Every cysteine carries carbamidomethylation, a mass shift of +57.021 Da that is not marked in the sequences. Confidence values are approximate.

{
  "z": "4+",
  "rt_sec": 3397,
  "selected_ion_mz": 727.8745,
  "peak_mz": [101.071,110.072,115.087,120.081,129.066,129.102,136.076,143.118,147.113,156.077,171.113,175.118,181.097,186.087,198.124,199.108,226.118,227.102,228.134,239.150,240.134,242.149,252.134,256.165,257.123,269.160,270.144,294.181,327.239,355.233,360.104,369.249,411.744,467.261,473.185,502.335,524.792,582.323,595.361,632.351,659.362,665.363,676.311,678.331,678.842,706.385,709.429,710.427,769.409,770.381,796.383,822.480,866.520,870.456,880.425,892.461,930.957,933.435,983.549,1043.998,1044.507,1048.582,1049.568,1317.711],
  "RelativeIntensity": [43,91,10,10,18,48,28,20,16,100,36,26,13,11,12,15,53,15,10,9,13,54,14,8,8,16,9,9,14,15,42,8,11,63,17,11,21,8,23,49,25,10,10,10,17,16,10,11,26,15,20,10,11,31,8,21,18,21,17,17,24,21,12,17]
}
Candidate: VAALLCHDTFTHPQPTAPEVQKPTLH (0.90)
Elemental formula: C130H202N36O38S; Monoisotopic mass: 2907.4701 Da; Error: -0.4 ppm; Backbone bonds with an ion: 11 of 25; Measured neutral mass: 2907.469 Da; Order taken from the database: V1-A2, L5-D8, T9-Q14, P15-A17, P18-E19, V20-Q21, P23-T24
Marked peaks:
101.071 immonium Q
110.072 immonium H
120.081 immonium F
143.118 a2
156.077 y1
171.113 b2
181.097 PT-H2O internal
198.124 PQ-CO internal
199.108 PT internal
226.118 PQ internal
227.102 PE internal
228.134 VQ internal
242.149 b3
252.134 PTA-H2O internal
256.165 AAL internal
269.160 y2
270.144 PTA internal
327.239 a4
355.233 b4
369.249 AALL internal
411.744 y7(2+)
467.261 y4
524.792 y9(2+)
582.323 PEVQK internal
595.361 y5
659.362 y12(2+)
706.385 y6-NH3
796.383 b14(2+)
822.480 y7
880.425 b8
930.957 b17(2+)
1043.998 b19(2+)
1044.507 b19(2+) iso1
1048.582 y9
1317.711 y12

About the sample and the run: The proteins had been digested by trypsin. The instrument in this experiment was Q Exactive HF; ions were fragmented by HCD.